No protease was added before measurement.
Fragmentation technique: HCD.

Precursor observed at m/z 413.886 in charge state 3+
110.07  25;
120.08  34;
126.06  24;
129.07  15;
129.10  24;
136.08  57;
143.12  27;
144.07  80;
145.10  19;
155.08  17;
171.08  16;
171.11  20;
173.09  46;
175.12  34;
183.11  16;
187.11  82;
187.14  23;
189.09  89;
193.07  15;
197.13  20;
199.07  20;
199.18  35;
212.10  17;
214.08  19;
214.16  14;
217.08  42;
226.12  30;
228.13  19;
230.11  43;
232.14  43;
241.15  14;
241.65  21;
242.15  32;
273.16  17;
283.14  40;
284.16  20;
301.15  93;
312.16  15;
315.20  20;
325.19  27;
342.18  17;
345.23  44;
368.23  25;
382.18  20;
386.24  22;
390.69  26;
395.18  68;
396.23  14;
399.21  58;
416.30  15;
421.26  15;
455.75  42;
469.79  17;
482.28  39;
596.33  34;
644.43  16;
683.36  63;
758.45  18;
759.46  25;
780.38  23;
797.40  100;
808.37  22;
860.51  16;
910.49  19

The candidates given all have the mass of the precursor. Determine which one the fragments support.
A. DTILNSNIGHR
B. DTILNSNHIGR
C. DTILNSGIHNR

Best fit: B
Matched b and y ions by option: 11 for A, 13 for B and 9 for C.

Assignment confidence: 99%
Labelled peaks:
- 110.07: imm H
- 175.12: y1
- 189.09: a2
- 199.07: b2-H2O
- 217.08: b2
- 232.14: y2
- 241.65: y4(2+)
- 312.16: b3-H2O
- 342.18: y6(2+)
- 345.23: y3
- 390.69: y7-NH3(2+)
- 399.21: y7(2+)
- 455.75: y8(2+)
- 482.28: y4
- 596.33: y5
- 683.36: y6
- 780.38: y7-NH3
- 797.40: y7
- 910.49: y8